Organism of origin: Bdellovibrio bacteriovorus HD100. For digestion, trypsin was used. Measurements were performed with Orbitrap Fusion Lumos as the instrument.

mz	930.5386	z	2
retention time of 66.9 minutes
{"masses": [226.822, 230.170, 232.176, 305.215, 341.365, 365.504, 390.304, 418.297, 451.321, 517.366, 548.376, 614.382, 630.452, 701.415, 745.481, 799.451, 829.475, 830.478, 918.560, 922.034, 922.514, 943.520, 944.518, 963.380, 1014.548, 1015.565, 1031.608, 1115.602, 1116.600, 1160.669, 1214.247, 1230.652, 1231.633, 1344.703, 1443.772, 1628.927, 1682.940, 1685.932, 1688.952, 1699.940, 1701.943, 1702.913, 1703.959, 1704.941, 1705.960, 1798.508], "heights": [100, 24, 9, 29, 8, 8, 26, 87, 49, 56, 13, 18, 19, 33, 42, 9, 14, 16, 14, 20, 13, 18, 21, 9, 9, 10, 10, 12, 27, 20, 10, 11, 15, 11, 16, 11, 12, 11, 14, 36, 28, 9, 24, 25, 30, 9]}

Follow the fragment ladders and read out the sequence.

Neutral precursor mass: 1859.063 Da, from m/z 930.5386 at charge 2+.

y series read C-terminus first; origin at water plus a proton (19.018):
y1 451.321: +432.303 = K(+304.21)
y2 614.382: +163.061 = Y
y3 701.415: +87.033 = S
y ion 829.475: +128.060 = a gap (could be Q, or A + G, in either order)
y ion 943.520: +114.045 = N
y ion 1014.548: +71.028 = A
y ion 1115.602: +101.054 = T
The gap from the last y ion to the whole peptide (MH+) is 744.47, which corresponds to an open gap

b series, reading in from the N-terminus, initial value a proton (1.007):
b1 418.297: +417.290 = L/I with the terminal +304.21
b2 517.366: +99.069 = V
b3 630.452: +113.086 = L/I
b4 745.481: +115.029 = D
b ion 1031.608: +286.127 = an open gap

These singly charged ions give only part of the sequence: [TMTpro]-LVLDTAN[gap 128.060]SYK[TMTpro]. Read L as L or I.

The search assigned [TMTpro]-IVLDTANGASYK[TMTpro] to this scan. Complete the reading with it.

The gap of 128.060 is GA, calculated 128.059.
Peptide mass: 1859.065 Da (calculated).

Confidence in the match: confident
Identified fragments: 305.22 -> tag ion | 390.30 -> a1 | 418.30 -> b1 | 451.32 -> y1 | 517.37 -> b2 | 614.38 -> y2 | 630.45 -> b3 | 701.42 -> y3 | 745.48 -> b4 | 829.48 -> y5 | 922.03 -> prec-NH3^2 | 943.52 -> y6 | 944.52 -> y6 iso1 | 1014.55 -> y7 | 1031.61 -> b7 | 1115.60 -> y8